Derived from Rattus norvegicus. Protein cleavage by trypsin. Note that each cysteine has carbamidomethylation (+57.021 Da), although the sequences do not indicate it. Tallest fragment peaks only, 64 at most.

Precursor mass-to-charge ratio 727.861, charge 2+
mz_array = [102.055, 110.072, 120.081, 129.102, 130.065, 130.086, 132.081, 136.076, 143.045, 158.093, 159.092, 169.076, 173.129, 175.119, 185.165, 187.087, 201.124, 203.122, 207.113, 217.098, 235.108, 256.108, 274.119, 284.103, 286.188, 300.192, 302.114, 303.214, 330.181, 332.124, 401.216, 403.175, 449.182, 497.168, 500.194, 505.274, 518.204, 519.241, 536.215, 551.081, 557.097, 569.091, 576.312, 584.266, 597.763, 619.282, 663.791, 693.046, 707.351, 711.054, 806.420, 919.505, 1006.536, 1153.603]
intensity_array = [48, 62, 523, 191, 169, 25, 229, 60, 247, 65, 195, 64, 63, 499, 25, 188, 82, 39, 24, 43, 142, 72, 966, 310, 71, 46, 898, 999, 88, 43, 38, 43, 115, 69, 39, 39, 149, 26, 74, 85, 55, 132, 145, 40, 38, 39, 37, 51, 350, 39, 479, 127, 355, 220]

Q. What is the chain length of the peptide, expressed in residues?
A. 12 residues.

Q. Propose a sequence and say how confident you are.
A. DWFSIVMASDKR
Confidence: very strong, 99%

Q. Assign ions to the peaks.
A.
120.081 imm(F)
158.093 y1-NH3+
159.092 imm(W)
173.129 SI-CO internal
175.119 y1+
201.124 SI internal
207.113 FS-CO internal
217.098 FS-H2O internal
235.108 FS internal
274.119 a2+
284.103 b2-H2O+
286.188 y2-NH3+
300.192 SIV internal
302.114 b2+
303.214 y2+
401.216 y3-NH3+
449.182 b3+
505.274 y4+
518.204 b4-H2O+
536.215 b4+
576.312 y5+
707.351 y6+
806.420 y7+
919.505 y8+
1006.536 y9+
1153.603 y10+

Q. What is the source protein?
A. Lipocalin/cytosolic fatty-acid binding domain-containing protein (A0ABK0L668), residues 37 to 48; it is shared, with other genes numbering 4.

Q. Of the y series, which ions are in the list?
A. y1, y2, y4, y5, y6, y7, y8, y9 and y10.

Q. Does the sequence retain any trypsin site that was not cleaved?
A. Cleavage was missed after K11, for a total of 1.

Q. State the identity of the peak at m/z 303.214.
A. m/z 303.214 is due to y2+, that is, the last 2 residues (KR), charge 1+.